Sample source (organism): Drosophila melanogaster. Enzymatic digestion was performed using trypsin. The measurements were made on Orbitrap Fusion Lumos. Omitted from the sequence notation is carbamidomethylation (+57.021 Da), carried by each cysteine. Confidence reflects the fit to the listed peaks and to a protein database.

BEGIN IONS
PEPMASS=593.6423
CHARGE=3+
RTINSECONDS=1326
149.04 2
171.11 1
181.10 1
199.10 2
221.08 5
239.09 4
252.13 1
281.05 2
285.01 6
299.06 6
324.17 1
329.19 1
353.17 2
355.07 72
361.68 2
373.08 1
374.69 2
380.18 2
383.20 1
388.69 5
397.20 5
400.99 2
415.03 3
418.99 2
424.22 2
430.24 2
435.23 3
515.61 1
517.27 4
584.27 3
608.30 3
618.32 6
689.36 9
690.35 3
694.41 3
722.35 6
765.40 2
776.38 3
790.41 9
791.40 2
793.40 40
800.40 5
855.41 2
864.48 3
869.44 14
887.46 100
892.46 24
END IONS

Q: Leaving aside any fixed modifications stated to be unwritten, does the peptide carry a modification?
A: The answer is no.

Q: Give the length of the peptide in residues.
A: Residues: 18.

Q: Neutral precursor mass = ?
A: A neutral mass of 1777.905 Da follows from (m/z − 1.00728) × 3.

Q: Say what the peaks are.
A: b(3) 324.17 | y(3) 329.19 | b(7)-NH3 2+ 353.17 | b(7) 2+ 361.68 | b(8)-NH3 2+ 388.69 | b(8) 2+ 397.20 | y(4) 430.24 | y(9)-H2O 2+ 435.23 | y(5) 517.27 | y(6) 618.32 | y(7) 689.36 | b(7) 722.35 | b(16)-H2O 2+ 765.40 | b(8)-NH3 776.38 | y(8) 790.41 | b(8) 793.40 | y(9)-H2O 869.44 | y(9) 887.46 | b(9) 892.46

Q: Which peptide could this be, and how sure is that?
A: SVHGNLNAVPTATSTPGR, high

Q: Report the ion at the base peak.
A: The ion at m/z 887.46 is y(9), corresponding to the last 9 residues (PTATSTPGR), charge 1+.

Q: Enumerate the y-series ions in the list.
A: y3, y4, y5, y6, y7, y8 and y9.